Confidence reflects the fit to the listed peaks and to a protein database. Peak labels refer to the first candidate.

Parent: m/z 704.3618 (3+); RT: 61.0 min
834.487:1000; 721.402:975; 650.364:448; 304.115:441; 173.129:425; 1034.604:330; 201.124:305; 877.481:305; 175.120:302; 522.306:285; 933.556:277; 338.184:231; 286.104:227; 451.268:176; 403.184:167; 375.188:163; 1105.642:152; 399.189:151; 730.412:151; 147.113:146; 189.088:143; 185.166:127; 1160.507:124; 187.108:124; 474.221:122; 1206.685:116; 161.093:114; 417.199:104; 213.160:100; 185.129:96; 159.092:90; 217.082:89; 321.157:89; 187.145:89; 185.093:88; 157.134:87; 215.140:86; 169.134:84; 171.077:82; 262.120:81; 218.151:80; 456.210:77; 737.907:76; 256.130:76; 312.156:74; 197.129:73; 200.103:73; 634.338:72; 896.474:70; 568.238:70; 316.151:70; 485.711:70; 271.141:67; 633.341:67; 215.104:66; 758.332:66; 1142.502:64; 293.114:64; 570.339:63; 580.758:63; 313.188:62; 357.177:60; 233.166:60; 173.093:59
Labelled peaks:
175.120	y1
338.184	y2
451.268	y3
522.306	y4
650.364	y5
721.402	y6
834.487	y7
933.556	y8
1034.604	y9
1105.642	y10
1206.685	y11
189.088	b2
304.115	b3
403.184	b4
474.221	b5
321.157	y2-NH3
633.341	y5-NH3
171.077	b2-H2O
286.104	b3-H2O
456.210	b5-H2O
1160.507	b13-H2O
161.093	a2
375.188	a4
157.134	int LA-CO
173.093	int TA
173.129	int TV-CO
185.129	int LA
185.166	int VL-CO
187.108	int DV-CO
200.103	int AQ
201.124	int TV
213.160	int VL
215.104	int DV
271.141	int AQA
313.188	int LAQ
Ranked matches: {"TSDVAGDGTTTATVLAQAIYR": "70%", "TSDVAGDGTTTATVLAQALYR": "25%"}
The sequence fits with Ile and with Leu.
Observed mass: 2110.064 Da

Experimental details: The digesting enzyme was trypsin. Acquired on Q Exactive HF with HCD.